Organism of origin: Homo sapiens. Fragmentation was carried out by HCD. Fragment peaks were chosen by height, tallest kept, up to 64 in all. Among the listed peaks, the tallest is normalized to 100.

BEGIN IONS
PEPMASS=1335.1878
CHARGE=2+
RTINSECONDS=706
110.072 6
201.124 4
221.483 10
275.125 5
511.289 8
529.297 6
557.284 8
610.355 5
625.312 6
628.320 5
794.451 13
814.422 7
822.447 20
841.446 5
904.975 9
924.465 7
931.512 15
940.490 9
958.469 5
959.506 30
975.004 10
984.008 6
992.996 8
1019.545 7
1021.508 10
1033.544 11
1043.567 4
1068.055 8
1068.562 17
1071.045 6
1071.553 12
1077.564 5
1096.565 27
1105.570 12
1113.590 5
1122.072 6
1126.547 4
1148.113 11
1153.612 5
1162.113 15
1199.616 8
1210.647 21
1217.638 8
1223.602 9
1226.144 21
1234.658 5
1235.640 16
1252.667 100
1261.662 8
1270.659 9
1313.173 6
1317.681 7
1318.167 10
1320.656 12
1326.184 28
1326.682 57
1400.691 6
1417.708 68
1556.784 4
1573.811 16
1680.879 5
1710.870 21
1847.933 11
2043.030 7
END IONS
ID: VTLNTVGHHHRPPPHQASVSGIQAE
How sure: very strong
Calculated monoisotopic mass: 2668.3582 Da
Precursor error: +1.1 ppm
Explained intensity: 83%
Bonds covered: 20 of 24
From protein: Cadherin-1 (CDH1, P12830)
Protein positions: 114-138
Precursor neutral mass: 2668.361 Da
Peak identities: 110.07 imm H; 201.12 b2; 275.13 internal-HH; 511.29 b5-H2O; 529.30 b5; 557.28 internal-PPPHQ; 610.36 b6-H2O; 628.32 internal-PPPHQA; 794.45 a8; 822.45 b8; 904.98 b16++; 924.47 y17++; 931.51 a9; 940.49 b17++; 959.51 b9; 975.00 b18-H2O++; 984.01 b18++; 993.00 y18++; 1021.51 y19++; 1033.54 b19++; 1068.06 b20-H2O++; 1068.56 b20-H2O++ iso1; 1071.05 y20++; 1071.55 y20++ iso1; 1096.57 b10; 1105.57 b21++; 1126.55 y11; 1162.11 b22++; 1217.64 b23-NH3++; 1223.60 y12; 1226.14 b23++; 1234.66 b11-H2O; 1235.64 b11-NH3; 1252.67 b11; 1261.66 b24++; 1320.66 y13; 1326.18 p-H2O++; 1326.68 p-NH3++; 1400.69 y14-NH3; 1417.71 y14; 1556.78 y15-NH3; 1573.81 y15; 1680.88 b15; 1710.87 y16; 1847.93 y17